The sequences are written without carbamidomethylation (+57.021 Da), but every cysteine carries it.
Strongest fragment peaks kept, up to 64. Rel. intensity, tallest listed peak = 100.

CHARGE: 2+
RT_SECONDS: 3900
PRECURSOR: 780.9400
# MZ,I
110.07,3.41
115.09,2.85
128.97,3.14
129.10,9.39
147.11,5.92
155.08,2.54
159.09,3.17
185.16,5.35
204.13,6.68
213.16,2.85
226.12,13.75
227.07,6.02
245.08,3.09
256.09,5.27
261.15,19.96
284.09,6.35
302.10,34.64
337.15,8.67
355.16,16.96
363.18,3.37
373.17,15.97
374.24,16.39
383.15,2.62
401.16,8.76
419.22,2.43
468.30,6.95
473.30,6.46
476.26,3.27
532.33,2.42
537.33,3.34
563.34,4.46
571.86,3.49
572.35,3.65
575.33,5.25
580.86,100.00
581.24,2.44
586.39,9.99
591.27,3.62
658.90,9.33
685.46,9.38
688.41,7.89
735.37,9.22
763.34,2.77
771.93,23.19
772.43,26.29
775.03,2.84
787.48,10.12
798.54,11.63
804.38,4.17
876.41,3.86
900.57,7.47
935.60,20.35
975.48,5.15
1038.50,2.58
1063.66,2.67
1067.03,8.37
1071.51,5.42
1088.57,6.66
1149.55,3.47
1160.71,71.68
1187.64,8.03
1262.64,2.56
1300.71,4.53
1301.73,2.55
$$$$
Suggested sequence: EDGVPQHLVLVLGGK
P(correct): 0.99
Formula: C70H117N19O21; Calculated monoisotopic mass: 1559.8671 Da; Precursor mass error: -1.1 ppm; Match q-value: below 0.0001; Observed mass: 1559.865 Da; Termini: one end was not made by the enzyme; Order not fixed by the main ion series: E1-D2
Interpreted peaks:
- immonium H, 110.07
- y1-H2O+, 129.10
- y1+, 147.11
- int(LV-CO), 185.16
- y2+, 204.13
- int(LV), 213.16
- int(PQ), 226.12
- b2-H2O+, 227.07
- b2+, 245.08
- y3+, 261.15
- b3-H2O+, 284.09
- b3+, 302.10
- int(PQH), 363.18
- a4+, 373.17
- y4+, 374.24
- b4-H2O+, 383.15
- b4+, 401.16
- y9++, 468.30
- y5+, 473.30
- int(PQHL), 476.26
- y10++, 532.33
- int(PQHLV), 575.33
- y11++, 580.86
- y6+, 586.39
- y13++, 658.90
- y7+, 685.46
- int(PQHLVL), 688.41
- b7+, 763.34
- precursor-H2O++, 771.93
- precursor-H2O++ M+1, 772.43
- y8+, 798.54
- b8+, 876.41
- y9+, 935.60
- b9+, 975.48
- y10+, 1063.66
- b10+, 1088.57
- y11+, 1160.71
- b11+, 1187.64
- b12+, 1300.71

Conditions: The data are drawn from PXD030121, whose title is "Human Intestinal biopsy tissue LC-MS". organism=Homo sapiens. Sample details: material: colon biopsy tissue; clinical group: severe ulcerative colitis; treatment: none (no infliximab history). The sample was digested using trypsin. Mass spectrometer Orbitrap Exploris 480, fragmentation HCD.